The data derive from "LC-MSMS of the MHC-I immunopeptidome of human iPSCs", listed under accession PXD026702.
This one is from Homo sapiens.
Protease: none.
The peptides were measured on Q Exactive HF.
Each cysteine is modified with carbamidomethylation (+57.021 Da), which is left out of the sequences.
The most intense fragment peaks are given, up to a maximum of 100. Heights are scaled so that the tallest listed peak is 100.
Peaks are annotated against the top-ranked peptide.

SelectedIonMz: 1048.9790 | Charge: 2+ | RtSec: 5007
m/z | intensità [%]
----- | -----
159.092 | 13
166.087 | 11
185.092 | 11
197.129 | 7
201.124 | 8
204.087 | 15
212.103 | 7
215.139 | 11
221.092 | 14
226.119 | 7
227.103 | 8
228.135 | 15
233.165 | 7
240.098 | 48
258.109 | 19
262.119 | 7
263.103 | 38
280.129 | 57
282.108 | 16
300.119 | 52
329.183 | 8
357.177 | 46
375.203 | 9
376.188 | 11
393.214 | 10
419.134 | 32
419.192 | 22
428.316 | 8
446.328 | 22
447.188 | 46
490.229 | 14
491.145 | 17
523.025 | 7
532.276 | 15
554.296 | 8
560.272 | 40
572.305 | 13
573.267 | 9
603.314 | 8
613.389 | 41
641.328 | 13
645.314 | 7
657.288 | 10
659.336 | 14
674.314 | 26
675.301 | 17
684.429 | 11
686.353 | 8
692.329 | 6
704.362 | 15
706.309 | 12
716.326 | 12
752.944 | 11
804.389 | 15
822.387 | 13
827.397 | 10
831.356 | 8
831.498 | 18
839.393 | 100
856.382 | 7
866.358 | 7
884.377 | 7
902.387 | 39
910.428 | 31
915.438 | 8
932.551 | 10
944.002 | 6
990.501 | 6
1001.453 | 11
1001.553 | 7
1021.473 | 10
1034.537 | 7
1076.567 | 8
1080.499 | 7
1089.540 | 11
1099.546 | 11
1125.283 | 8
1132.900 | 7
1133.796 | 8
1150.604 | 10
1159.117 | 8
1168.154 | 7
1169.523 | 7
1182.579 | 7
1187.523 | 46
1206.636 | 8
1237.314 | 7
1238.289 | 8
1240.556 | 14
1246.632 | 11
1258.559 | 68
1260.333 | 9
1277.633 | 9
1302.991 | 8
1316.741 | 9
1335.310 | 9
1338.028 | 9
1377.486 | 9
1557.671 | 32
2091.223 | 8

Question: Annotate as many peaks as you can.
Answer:
166.09	y1
280.13	y2
393.21	y3
839.39	y7
910.43	y8
258.11	b2
357.18	b3
572.31	b5
659.34	b6
1187.52	b10
1258.56	b11
1557.67	b14
262.12	y2-H2O
263.10	y2-NH3
375.20	y3-H2O
376.19	y3-NH3
240.10	b2-H2O
554.30	b5-H2O
641.33	b6-H2O
804.39	b7-H2O
1240.56	b11-H2O
329.18	a3
282.11	int(PSD-H2O)
300.12	int(PSD)
447.19	int(YDAP)
490.23	int(DFIN)
560.27	int(PSDFI)
674.31	int(PSDFIN)

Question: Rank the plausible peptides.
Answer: (ac)-SQVKSSYSYDAPSDFINF [high, 99%]

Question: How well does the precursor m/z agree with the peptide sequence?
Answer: The theoretical m/z is 1048.9760, which gives an error of +2.9 ppm.